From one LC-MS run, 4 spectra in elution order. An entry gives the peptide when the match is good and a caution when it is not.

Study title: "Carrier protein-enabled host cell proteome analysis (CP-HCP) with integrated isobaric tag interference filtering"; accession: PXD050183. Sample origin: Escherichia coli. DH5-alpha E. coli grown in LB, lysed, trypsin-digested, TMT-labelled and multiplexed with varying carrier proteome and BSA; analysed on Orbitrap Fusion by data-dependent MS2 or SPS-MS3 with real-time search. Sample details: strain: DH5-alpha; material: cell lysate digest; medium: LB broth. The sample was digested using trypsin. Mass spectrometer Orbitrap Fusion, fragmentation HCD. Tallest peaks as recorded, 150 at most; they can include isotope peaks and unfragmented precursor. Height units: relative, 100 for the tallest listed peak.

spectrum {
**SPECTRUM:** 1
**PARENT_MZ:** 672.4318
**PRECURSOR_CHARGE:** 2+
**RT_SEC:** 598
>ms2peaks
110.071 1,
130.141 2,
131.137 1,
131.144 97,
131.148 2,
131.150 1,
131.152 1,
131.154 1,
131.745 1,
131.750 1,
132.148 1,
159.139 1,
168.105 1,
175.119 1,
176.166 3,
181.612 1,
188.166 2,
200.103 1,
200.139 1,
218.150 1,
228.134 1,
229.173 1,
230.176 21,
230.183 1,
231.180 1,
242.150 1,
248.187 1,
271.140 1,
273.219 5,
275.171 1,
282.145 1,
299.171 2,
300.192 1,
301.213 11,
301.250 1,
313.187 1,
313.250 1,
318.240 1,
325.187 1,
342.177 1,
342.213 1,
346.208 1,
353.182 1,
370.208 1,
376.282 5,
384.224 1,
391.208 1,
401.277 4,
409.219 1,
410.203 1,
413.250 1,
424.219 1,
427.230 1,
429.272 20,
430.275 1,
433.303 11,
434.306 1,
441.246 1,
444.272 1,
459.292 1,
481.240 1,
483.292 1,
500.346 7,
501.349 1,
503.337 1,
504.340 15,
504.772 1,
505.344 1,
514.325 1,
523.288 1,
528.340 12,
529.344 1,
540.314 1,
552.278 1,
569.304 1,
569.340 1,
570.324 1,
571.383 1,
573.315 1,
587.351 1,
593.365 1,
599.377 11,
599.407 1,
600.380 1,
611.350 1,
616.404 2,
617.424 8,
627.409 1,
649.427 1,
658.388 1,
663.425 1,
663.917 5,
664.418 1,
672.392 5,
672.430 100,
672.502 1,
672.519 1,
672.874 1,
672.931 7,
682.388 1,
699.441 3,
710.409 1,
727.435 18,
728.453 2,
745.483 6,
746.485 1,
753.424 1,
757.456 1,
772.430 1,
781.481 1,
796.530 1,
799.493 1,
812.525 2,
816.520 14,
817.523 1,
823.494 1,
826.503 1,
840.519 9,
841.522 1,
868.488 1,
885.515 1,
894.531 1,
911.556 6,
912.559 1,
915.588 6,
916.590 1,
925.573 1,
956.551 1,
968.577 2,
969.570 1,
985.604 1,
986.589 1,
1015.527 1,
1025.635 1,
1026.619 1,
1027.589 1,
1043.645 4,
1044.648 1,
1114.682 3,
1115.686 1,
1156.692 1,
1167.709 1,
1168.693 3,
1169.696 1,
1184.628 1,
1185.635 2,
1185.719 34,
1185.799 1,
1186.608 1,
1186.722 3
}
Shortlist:
  (tmt)-AQVAQIAGK(tmt) [almost certain, 99%]
Mods: a TMT 6/10/11-plex tag on the N-terminus and a TMT 6/10/11-plex tag on K9 | Theoretical neutral mass: 1342.8338 Da | Bonds covered: 8 of 8 | Species: Escherichia coli | Neutral mass: 1342.849 Da
Peak annotations:
m/z 376.282: y1
m/z 433.303: y2
m/z 504.340: y3
m/z 617.424: y4
m/z 745.483: y5
m/z 816.520: y6
m/z 915.588: y7
m/z 1043.645: y8
m/z 301.213: b1
m/z 429.272: b2
m/z 528.340: b3
m/z 599.377: b4
m/z 727.435: b5
m/z 840.519: b6
m/z 911.556: b7
m/z 968.577: b8
m/z 728.453: y5-NH3
m/z 799.493: y6-NH3
m/z 1026.619: y8-NH3
m/z 710.409: b5-NH3
m/z 823.494: b6-NH3
m/z 894.531: b7-NH3
m/z 273.219: a1
m/z 401.277: a2
m/z 500.346: a3
m/z 571.383: a4
m/z 699.441: a5
m/z 812.525: a6
m/z 663.425: precursor-H2O++
m/z 663.917: precursor-NH3++
m/z 672.430: precursor++
m/z 200.103: internal-AQ
m/z 200.139: internal-QV-CO
m/z 228.134: internal-QV
m/z 242.150: internal-QI
m/z 299.171: internal-QVA
m/z 313.187: internal-AQI
m/z 370.208: internal-QIAG
m/z 384.224: internal-AQIA
m/z 427.230: internal-QVAQ
m/z 130.141: tag reporter
m/z 131.137: tag reporter
m/z 131.144: tag reporter
m/z 131.148: tag reporter
m/z 131.150: tag reporter
m/z 430.275: b2 M+1
m/z 434.306: y2 M+1
m/z 501.349: a3 M+1
m/z 505.344: y3 M+1
m/z 529.344: b3 M+1
m/z 600.380: b4 M+1
m/z 664.418: precursor-NH3++ M+1
m/z 746.485: y5 M+1
m/z 817.523: y6 M+1
m/z 841.522: b6 M+1
m/z 912.559: b7 M+1
m/z 916.590: y7 M+1
m/z 1044.648: y8 M+1

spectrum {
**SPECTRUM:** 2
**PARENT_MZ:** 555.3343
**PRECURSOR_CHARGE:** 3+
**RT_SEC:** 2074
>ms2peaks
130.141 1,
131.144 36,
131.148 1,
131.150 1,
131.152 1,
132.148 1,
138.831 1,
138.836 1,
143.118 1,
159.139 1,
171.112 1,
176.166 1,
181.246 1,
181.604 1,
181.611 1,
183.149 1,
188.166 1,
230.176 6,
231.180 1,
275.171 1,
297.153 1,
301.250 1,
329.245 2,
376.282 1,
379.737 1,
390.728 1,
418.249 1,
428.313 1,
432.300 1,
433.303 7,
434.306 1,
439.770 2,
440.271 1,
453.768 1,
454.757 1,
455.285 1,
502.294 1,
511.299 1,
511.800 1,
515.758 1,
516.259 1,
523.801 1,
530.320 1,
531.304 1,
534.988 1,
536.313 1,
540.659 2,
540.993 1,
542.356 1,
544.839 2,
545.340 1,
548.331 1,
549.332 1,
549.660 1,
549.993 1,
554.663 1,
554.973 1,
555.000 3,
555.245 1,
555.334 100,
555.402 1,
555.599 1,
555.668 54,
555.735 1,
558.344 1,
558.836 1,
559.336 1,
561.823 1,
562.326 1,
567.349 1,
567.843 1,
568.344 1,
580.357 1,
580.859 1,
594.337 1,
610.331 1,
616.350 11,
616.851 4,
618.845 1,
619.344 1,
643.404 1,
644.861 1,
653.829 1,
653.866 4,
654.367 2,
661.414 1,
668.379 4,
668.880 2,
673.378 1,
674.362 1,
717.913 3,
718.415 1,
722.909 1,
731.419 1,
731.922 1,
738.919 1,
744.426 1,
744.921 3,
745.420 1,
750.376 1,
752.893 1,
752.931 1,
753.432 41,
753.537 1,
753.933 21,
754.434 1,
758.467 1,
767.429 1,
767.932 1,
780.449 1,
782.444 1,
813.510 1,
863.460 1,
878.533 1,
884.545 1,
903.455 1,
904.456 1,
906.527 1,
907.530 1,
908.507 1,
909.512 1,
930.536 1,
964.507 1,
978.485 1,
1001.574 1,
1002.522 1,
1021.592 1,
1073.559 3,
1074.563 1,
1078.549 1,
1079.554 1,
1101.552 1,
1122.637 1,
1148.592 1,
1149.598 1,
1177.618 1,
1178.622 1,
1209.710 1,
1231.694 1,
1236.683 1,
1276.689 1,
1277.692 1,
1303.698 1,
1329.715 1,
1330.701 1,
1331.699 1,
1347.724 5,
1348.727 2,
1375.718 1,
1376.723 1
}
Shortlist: no reliable match
Neutral mass: 1662.981 Da

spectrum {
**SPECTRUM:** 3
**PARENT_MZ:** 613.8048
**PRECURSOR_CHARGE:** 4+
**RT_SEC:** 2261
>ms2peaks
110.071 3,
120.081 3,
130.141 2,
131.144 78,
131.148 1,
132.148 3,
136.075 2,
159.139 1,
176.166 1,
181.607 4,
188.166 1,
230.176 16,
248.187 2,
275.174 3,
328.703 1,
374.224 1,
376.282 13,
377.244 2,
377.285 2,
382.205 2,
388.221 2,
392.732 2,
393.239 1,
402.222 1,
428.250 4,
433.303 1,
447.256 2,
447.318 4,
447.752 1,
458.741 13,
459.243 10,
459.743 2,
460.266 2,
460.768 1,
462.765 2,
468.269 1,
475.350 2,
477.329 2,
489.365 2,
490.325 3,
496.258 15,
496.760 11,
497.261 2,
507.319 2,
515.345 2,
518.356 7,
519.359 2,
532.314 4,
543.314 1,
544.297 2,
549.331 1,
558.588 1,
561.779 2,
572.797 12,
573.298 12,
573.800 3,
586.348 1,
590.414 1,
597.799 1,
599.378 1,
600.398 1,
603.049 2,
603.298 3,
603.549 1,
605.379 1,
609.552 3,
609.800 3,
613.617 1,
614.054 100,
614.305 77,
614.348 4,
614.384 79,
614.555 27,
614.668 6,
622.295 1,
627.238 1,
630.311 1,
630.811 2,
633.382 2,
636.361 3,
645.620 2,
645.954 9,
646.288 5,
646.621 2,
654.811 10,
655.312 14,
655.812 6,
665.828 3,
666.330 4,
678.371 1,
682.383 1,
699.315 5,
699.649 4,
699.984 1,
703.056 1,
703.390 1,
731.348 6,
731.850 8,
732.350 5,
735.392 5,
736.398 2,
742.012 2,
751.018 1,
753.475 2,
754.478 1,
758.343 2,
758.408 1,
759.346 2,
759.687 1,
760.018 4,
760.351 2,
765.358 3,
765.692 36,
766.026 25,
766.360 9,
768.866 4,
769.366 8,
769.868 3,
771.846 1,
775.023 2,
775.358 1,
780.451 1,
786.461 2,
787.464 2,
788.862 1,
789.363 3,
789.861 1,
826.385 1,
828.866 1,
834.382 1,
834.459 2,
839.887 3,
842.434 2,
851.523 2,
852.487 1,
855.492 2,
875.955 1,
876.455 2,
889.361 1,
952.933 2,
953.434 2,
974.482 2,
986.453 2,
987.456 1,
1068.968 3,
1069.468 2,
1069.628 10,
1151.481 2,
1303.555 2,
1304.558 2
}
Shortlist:
  (tmt)-YRPETDMADLDNFDAAK(tmt), carrying a sodium ion in place of a proton (+21.982 Da) at an undetermined site [highly likely, 90%]
Species: Escherichia coli | Neutral mass: 2451.190 Da
Peak annotations:
m/z 376.282: y1
m/z 447.318: y2
m/z 518.356: y3
m/z 633.382: y4
m/z 780.451: y5
m/z 447.752: y6++
m/z 572.797: y8++
m/z 630.311: y9++
m/z 665.828: y10++
m/z 731.348: y11++
m/z 788.862: y12++
m/z 393.239: b1
m/z 549.331: b2
m/z 275.174: b2++
m/z 388.221: b4++
m/z 496.258: b6++
m/z 561.779: b7++
m/z 654.811: b9++
m/z 532.314: b2-NH3
m/z 758.408: b4-NH3
m/z 974.482: b6-NH3
m/z 609.552: precursor-NH3++++
m/z 120.081: immonium F
m/z 136.075: immonium Y
m/z 130.141: tag reporter
m/z 131.144: tag reporter
m/z 131.148: tag reporter
m/z 132.148: tag reporter M+1
m/z 377.285: y1 M+1
m/z 496.760: b6++ M+1
m/z 497.261: b6++ M+2
m/z 519.359: y3 M+1
m/z 573.298: y8++ M+1
m/z 573.800: y8++ M+2
m/z 609.800: precursor-NH3++++ M+1
m/z 630.811: y9++ M+1
m/z 655.312: b9++ M+1
m/z 655.812: b9++ M+2
m/z 731.850: y11++ M+1
m/z 732.350: y11++ M+2

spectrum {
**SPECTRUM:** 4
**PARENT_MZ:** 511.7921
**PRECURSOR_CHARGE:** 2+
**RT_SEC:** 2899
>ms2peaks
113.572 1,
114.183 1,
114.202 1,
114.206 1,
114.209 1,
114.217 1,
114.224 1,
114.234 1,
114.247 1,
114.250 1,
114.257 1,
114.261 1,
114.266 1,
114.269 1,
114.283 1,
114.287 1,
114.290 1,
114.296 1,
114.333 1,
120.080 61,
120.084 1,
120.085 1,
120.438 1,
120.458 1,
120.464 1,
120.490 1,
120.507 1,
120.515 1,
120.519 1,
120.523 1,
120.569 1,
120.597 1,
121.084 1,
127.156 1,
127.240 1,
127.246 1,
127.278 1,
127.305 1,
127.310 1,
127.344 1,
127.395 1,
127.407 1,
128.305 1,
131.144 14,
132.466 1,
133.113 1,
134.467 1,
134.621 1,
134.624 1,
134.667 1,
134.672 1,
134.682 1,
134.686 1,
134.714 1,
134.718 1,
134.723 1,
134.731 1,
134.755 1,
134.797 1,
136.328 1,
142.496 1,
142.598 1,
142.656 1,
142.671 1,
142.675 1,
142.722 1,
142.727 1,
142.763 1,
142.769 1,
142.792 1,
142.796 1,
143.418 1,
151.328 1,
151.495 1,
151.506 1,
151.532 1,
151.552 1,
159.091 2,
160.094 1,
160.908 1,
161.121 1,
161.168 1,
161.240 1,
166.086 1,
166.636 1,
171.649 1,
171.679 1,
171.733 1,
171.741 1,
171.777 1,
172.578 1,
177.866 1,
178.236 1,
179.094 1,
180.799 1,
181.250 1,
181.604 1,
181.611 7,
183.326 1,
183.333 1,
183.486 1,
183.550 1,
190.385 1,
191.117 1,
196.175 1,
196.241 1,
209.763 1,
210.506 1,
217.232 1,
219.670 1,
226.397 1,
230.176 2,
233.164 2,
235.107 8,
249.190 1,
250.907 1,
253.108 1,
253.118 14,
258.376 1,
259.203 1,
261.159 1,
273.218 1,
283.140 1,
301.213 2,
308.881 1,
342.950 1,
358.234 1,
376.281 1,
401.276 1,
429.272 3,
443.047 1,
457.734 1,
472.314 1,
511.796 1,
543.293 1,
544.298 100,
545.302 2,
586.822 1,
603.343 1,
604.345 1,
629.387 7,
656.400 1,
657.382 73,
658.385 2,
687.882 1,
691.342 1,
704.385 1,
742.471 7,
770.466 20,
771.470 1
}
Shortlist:
  (tmt)-AGADLIFS [almost certain, 99%]
Mods: a TMT 6/10/11-plex tag on the N-terminus | Theoretical neutral mass: 1021.5647 Da | Bonds covered: 6 of 7 | Species: Escherichia coli | Neutral mass: 1021.570 Da
Peak annotations:
m/z 253.118: y2
m/z 301.213: b1
m/z 358.234: b2
m/z 429.272: b3
m/z 544.298: b4
m/z 657.382: b5
m/z 770.466: b6
m/z 235.107: y2-H2O
m/z 273.218: a1
m/z 401.276: a3
m/z 629.387: a5
m/z 742.471: a6
m/z 511.796: precursor++
m/z 120.080: immonium F
m/z 131.144: tag reporter
m/z 545.302: b4 M+1
m/z 658.385: b5 M+1
m/z 771.470: b6 M+1